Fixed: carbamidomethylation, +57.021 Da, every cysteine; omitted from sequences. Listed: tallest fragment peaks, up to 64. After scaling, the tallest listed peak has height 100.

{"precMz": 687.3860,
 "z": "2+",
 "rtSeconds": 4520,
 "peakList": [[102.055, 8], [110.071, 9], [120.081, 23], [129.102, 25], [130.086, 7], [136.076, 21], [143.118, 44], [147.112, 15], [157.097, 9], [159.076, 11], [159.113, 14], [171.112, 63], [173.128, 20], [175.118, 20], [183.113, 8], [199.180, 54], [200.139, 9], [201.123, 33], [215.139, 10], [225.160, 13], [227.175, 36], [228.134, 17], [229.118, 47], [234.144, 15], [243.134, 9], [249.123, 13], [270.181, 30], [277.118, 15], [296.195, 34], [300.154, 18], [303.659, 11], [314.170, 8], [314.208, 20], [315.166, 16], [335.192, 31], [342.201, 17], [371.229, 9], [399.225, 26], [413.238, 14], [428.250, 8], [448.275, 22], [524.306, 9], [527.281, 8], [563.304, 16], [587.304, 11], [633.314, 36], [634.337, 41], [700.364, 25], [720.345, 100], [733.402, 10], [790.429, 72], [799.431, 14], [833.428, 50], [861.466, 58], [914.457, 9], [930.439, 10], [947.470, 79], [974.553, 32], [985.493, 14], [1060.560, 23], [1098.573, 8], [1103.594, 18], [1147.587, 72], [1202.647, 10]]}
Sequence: LLSLNLSGCIQR
Assignment confidence: 0.90
Mods: only the fixed ones | Mass error: +5.7 ppm | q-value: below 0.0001 | From protein: Exodeoxyribonuclease 7 large subunit (xseA, A0AAX1JZE1) | Protein positions: 345-356 | Taxon: Streptococcus mutans
Annotated peaks: 175.118 y1, 633.314 y5, 720.345 y6, 833.428 y7, 947.470 y8, 1060.560 y9, 1147.587 y10, 227.175 b2, 314.208 b3, 930.439 y8-NH3, 296.195 b3-H2O, 524.306 b5-NH3, 199.180 a2, 315.166 int. SLN, 428.250 int. LSLN
Probably co-isolated: AVVELAGVADITSK (2+, m/z 686.89): 147.112 y1, 171.112 b2, 234.144 y2, 270.181 b3, 335.192 y3, 399.225 b4, 448.275 y4, 563.304 y5, 634.337 y6, 790.429 y8, 861.466 y9, 974.553 y10, 1103.594 y11

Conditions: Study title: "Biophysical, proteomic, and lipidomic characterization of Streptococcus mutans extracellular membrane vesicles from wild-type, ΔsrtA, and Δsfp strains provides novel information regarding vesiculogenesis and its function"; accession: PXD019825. The sample material stems from Streptococcus mutans serotype C. Digestion protease: trypsin. MS used: Q Exactive HF.